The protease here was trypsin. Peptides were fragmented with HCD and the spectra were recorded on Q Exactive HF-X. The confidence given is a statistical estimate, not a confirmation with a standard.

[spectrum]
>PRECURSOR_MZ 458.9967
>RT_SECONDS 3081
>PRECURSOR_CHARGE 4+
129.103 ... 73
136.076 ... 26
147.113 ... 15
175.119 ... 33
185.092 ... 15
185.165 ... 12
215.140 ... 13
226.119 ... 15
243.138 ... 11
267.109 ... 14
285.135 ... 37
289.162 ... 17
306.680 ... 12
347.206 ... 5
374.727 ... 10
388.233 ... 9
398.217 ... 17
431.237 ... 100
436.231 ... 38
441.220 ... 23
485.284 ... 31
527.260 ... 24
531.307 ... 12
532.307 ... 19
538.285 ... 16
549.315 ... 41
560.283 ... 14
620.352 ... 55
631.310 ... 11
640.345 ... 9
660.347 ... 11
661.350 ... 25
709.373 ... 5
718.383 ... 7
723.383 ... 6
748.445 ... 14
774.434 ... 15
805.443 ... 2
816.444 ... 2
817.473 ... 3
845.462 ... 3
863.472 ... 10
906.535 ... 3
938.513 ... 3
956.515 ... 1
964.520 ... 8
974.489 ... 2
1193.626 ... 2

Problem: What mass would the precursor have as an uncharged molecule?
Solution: Multiplying (m/z − 1.00728) by 4 gives a neutral mass of 1831.958 Da.

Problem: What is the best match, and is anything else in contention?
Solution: IFHELTQTDKALFNR
Match confidence: very strong

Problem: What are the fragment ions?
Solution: y1 = 175.119 | y2 = 289.162 | y3 = 436.231 | y4 = 549.315 | y5 = 620.352 | y6 = 748.445 | y6++ = 374.727 | y7 = 863.472 | y8 = 964.520 | y10 = 1193.626 | y12++ = 718.383 | b3 = 398.217 | b4 = 527.260 | b5 = 640.345 | y4-H2O = 531.307 | y7-H2O = 845.462 | y9-NH3++ = 538.285 | y12-H2O++ = 709.373 | b6-H2O = 723.383